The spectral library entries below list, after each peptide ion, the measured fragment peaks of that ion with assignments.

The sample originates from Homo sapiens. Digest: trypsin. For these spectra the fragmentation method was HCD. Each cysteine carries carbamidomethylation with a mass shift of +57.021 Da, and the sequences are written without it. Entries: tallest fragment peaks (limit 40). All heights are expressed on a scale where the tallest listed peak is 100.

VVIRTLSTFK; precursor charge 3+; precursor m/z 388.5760
102.055	9	?
104.053	8	?
110.071	20	?
118.086	6	?
120.081	78	Imm-F
129.102	87	y1-H2O
130.066	8	?
130.086	43	y1-NH3
132.102	7	?
136.075	9	?
147.113	49	y1
159.091	9	?
171.149	65	a2
175.107	9	?
185.165	6	?
199.144	14	b2
211.143	9	?
223.063	8	?
263.139	26	?
294.181	19	y2
382.183	32	?
400.195	11	?
426.749	6	y7 2+
467.273	13	?
474.284	6	y8-H2O 2+
482.261	9	y4
483.292	100	y8 2+
495.266	34	?
513.276	12	?
532.826	83	y9 2+
644.392	11	?
654.394	10	?
672.404	21	?
743.474	6	?
753.461	8	?
771.472	14	?
791.479	16	?
819.473	14	?
890.546	14	?
918.540	12	?
Estimated probability: 99%

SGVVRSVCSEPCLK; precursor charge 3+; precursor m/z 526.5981
102.055	32	Imm-E
110.072	53	?
117.066	17	a2
120.081	41	?
129.066	23	?
129.102	63	y1-H2O
130.087	20	y1-NH3
133.043	23	Imm-C(cam)
136.076	16	?
145.061	24	b2
147.113	43	y1
200.139	18	?
225.099	16	?
244.129	14	b3
258.091	21	int PC
260.197	17	y2
300.612	15	?
329.206	19	?
369.201	12	?
497.293	31	?
498.271	16	?
512.266	18	?
517.280	84	y4
534.288	12	?
585.546	14	?
598.338	28	?
600.223	43	?
610.380	16	?
618.298	20	y10 2+
635.328	16	?
667.832	100	y11 2+
685.407	14	?
699.369	43	?
713.304	17	?
717.369	38	y12 2+
733.355	26	y6
745.877	40	y13 2+
818.381	16	?
842.346	17	?
893.383	13	y7
Estimated probability: 99%